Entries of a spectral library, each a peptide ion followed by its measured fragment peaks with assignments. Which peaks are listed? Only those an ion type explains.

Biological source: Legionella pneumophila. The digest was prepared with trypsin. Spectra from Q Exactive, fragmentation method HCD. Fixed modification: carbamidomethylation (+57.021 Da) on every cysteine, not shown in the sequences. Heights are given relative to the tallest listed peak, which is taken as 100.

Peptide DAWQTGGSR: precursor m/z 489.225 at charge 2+
101.071; 4 (imm. Q)
158.092; 2 (y1-NH3)
159.076; 17 (a2)
159.092; 100 (imm. W)
175.119; 5 (y1)
187.071; 7 (b2)
258.124; 2 (int(AW))
294.148; 2 (y6-H2O++)
315.145; 10 (int(WQ))
319.172; 3 (y3)
355.140; 3 (b3-H2O)
373.150; 8 (b3)
376.194; 24 (y4)
387.187; 3 (y7-H2O++)
387.679; 2 (y7-NH3++)
459.231; 2 (y5-H2O)
477.241; 60 (y5)
587.289; 11 (y6-H2O)
588.273; 21 (y6-NH3)
605.300; 50 (y6)
791.379; 15 (y7)
Reliability: 99%

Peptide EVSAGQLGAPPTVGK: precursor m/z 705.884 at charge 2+
129.102; 9 (y1-H2O)
147.113; 8 (y1)
159.076; 7 (int(SA))
169.097; 13 (int(AP))
186.087; 12 (int(GQ))
201.123; 28 (a2)
204.134; 18 (y2)
211.108; 5 (b2-H2O)
229.118; 16 (b2)
257.124; 5 (int(AGQ))
298.139; 22 (b3-H2O)
299.171; 5 (int(GQL))
303.202; 6 (y3)
316.150; 7 (b3)
323.171; 15 (int(GAPP))
344.156; 8 (int(SAGQ))
369.176; 20 (b4-H2O)
395.228; 6 (int(PPTV))
426.198; 7 (b5-H2O)
501.303; 7 (y5)
554.257; 6 (b6-H2O)
580.345; 8 (y6-H2O)
598.356; 100 (y6)
669.393; 8 (y7)
726.414; 52 (y8)
839.498; 27 (y9)
1024.578; 16 (y11)
1095.616; 5 (y12)
1182.648; 8 (y13)
Reliability: 99%

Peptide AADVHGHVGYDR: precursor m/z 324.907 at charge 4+
110.072; 50 (imm. H)
115.087; 22 (a2)
136.076; 7 (imm. Y)
143.081; 8 (b2)
158.092; 2 (y1-NH3)
159.076; 11 (int(AD-CO))
167.093; 8 (int(HG-CO))
175.119; 40 (y1)
187.071; 12 (int(AD))
195.088; 37 (int(HG))
209.140; 5 (int(VH-CO))
237.134; 16 (int(VH))
258.108; 2 (b3)
273.119; 6 (y2-NH3)
286.140; 2 (int(ADV))
290.145; 8 (y2)
294.156; 10 (int(VHG))
305.153; 3 (y5++)
314.151; 6 (y8+++)
332.146; 6 (int(HGH))
347.173; 4 (y9+++)
352.161; 5 (int(DVH))
373.682; 6 (y6++)
402.193; 12 (y7++)
409.181; 5 (int(DVHG))
409.195; 3 (y11+++)
431.215; 9 (int(VHGH))
453.209; 15 (y3)
461.717; 4 (y8-H2O++)
470.723; 30 (y8++)
493.204; 3 (y4-NH3)
510.230; 100 (y4)
520.257; 6 (y9++)
577.771; 7 (y10++)
609.299; 34 (y5)
746.358; 17 (y6)
803.379; 31 (y7)
Reliability: 99%

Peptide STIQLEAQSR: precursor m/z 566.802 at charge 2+
101.071; 8 (imm. Q)
102.055; 2 (imm. E)
161.092; 14 (a2)
171.076; 9 (b2-H2O)
175.119; 10 (y1)
187.144; 7 (int(TI-CO))
189.087; 24 (b2)
197.128; 6 (int(TI-H2O))
214.155; 5 (int(IQ-CO))
215.139; 5 (int(TI))
225.123; 8 (int(LE-H2O))
242.150; 38 (int(IQ))
243.134; 2 (int(LE))
245.124; 1 (y2-NH3)
262.151; 11 (y2)
284.160; 35 (b3-H2O)
302.171; 6 (b3)
343.197; 2 (int(TIQ))
355.233; 3 (int(IQL))
371.192; 2 (int(QLE))
390.209; 11 (y3)
407.214; 13 (y7-H2O++)
412.218; 7 (b4-H2O)
413.202; 2 (b4-NH3)
416.219; 2 (y7++)
430.229; 9 (b4)
442.229; 2 (int(QLEA))
444.220; 2 (y4-NH3)
461.246; 38 (y4)
472.761; 2 (y8++)
515.318; 2 (a5)
543.312; 2 (b5)
572.278; 5 (y5-H2O)
590.289; 69 (y5)
686.347; 2 (y6-NH3)
703.373; 100 (y6)
813.421; 11 (y7-H2O)
814.403; 22 (y7-NH3)
831.431; 74 (y7)
944.515; 21 (y8)
Reliability: 99%

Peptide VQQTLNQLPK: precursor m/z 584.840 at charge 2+
101.072; 15 (imm. Q)
129.103; 14 (y1-H2O)
147.113; 13 (y1)
200.140; 14 (a2)
211.108; 53 (b2-NH3)
212.103; 5 (int(QT-H2O))
215.139; 4 (int(TL))
226.155; 14 (y2-H2O)
228.135; 100 (b2)
230.114; 7 (int(QT))
243.109; 13 (int(NQ))
244.166; 90 (y2)
257.125; 10 (int(QQ))
339.167; 7 (b3-NH3)
356.193; 25 (b3)
357.250; 16 (y3)
439.231; 7 (b4-H2O)
440.215; 6 (b4-NH3)
457.241; 14 (b4)
462.270; 16 (y8-H2O++)
469.277; 4 (int(LNQL))
485.309; 10 (y4)
526.299; 30 (y9-H2O++)
552.315; 6 (b5-H2O)
570.326; 10 (b5)
582.326; 5 (y5-NH3)
599.352; 31 (y5)
712.437; 24 (y6)
813.484; 48 (y7)
923.533; 17 (y8-H2O)
924.516; 34 (y8-NH3)
941.544; 78 (y8)
1052.576; 13 (y9-NH3)
Reliability: 99%